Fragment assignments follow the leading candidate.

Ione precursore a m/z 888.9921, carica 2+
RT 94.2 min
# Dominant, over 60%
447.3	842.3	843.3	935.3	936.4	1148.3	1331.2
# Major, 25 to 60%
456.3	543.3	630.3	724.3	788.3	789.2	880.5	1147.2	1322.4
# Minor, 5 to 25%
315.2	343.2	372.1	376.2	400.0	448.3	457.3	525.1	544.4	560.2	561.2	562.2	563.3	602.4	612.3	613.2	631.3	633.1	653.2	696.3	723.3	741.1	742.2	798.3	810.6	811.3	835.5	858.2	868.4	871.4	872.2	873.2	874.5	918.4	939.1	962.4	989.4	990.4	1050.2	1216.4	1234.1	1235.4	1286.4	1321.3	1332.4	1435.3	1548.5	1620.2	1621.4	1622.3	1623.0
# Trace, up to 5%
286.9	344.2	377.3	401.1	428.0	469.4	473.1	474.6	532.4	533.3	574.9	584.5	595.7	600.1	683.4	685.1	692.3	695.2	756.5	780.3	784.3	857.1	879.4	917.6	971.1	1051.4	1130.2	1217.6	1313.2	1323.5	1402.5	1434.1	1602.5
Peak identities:
y1+ +K(tmt): 376.2
y2+ +A: 447.3
y3+ +D: 562.2
y5+ +PE: 788.3
y6+ +F: 935.3
b1+ +(tmt)-L: 343.2
b2+ +L: 456.3
b3+ +S: 543.3
b4+ +S: 630.3
b6+ +PD: 842.3
b7+ +F: 989.4
y6-NH3+: 918.4
b4-H2O+: 612.3
a1+: 315.2
a4+: 602.4
y1+ iso1: 377.3
y2+ iso1: 448.3
b2+ iso1: 457.3
b3+ iso1: 544.4
y3+ iso1: 563.3
b4+ iso1: 631.3
Candidate peptides:
* (tmt)-LLSSPDFPEDAK(tmt), 99%
Mods: a TMT 6/10/11-plex tag on the N-terminus and a TMT 6/10/11-plex tag on K12 | Chemical formula: C75[13C]8H131N15[15N]2O25 | Theoretical neutral mass: 1775.9711 Da | Mass error: -0.8 ppm | Explained intensity: 35% | Bond coverage: 9 of 11 | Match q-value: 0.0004 | From protein: Alanine aminotransferase 1 (Gpt, Q8QZR5) | Taxon: Mus musculus | Order taken from the database: P5-D6, P8-E9

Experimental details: The biological source of the sample is Mus musculus. The sample: material: jejunal tissue. Protease for the digest: trypsin. Tandem mass spectra were obtained on Orbitrap Fusion Lumos by means of CID fragmentation. Expect fragment mass errors of up to 0.5 m/z.